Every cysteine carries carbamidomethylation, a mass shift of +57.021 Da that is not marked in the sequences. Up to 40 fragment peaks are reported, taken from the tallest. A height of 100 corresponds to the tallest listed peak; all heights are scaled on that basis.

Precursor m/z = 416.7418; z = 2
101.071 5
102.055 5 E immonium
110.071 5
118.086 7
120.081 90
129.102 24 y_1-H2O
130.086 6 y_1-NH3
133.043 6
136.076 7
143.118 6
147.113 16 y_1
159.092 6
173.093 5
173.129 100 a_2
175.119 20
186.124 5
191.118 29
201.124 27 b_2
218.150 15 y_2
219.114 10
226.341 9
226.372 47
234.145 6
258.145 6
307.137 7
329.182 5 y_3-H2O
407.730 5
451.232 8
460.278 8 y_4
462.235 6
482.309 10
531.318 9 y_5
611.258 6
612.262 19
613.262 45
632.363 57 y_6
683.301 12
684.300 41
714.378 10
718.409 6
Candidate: SITALEAK - 0.99
Modifications: none
Chemical formula: C36H65N9O13
Monoisotopic mass: 831.4702 Da
Precursor error: -1.4 ppm
Matched intensity: 38%
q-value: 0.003
Protein: Myosin-9 (MYH9, P35579)
Taxon: Homo sapiens
Cleavage: one end was not made by the enzyme
Residues whose order the peaks leave open: S1-I2, L5-E6

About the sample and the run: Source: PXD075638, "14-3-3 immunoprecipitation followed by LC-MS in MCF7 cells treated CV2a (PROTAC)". Species of origin: Homo sapiens. Recorded for this sample: strain: MCF7; material: cells; extract: pan-14-3-3 immunoprecipitation. The digesting enzyme was trypsin. These are HCD spectra acquired on Orbitrap Exploris 480.